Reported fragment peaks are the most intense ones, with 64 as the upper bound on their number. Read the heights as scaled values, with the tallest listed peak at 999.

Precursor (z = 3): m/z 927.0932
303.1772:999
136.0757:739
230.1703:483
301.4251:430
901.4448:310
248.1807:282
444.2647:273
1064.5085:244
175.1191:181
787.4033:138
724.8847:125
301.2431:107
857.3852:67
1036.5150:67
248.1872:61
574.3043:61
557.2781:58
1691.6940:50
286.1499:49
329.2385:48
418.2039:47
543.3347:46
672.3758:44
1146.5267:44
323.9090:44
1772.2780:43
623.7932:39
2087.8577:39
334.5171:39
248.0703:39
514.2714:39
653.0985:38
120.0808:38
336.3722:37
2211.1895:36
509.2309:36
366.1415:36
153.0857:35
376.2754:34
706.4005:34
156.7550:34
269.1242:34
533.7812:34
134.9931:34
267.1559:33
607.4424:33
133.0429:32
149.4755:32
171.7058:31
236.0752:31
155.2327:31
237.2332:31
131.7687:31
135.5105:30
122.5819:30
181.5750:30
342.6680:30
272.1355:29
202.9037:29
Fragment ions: 175.12 y(1) +R, 303.18 y(2) +Q, 418.20 y(3) +D, 574.30 y(4) +R, 329.24 b(1) +[TMT6plex]-V, 444.26 b(2) +D, 543.33 b(3) +V, 672.38 b(4) +E, 787.40 b(5) +D, 901.44 b(7) +GG, 1064.51 b(8) +Y, 286.15 y(2)-17, 557.28 y(4)-17, 857.39 y(7)-17, 301.24 a(1), 1036.52 a(8), 248.07 internal-SC[Carbamidomethyl], 272.14 internal-DR, 120.08 immonium F, 133.04 immonium C(cam), 136.08 immonium Y, 230.17 cleaved tag
First choice: [TMT6plex]-VDVEDGGYYSC[Carbamidomethyl]VAFNGQDRDQR - almost certain
Mods: a TMT 6/10/11-plex tag on the N-terminus and carbamidomethylation on C11
Formula: C114[13C]4H176N33[15N]O42S
Bond coverage: 11 of 21
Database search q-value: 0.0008
Protein's organism: Mus musculus
Residues whose order the peaks leave open: Y9-D18

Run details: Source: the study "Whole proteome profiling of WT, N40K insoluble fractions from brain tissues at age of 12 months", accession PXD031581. This one is from Mus musculus. Sample conditions: run type: fraction series; material: hippocampus; time: 12 months of age; extract: RIPA-insoluble fraction (8 M urea, 2% SDS); tmt mix: wild type and N40K transgenic; fraction: 29. The digest was prepared with trypsin. Acquired on Q Exactive HF with HCD.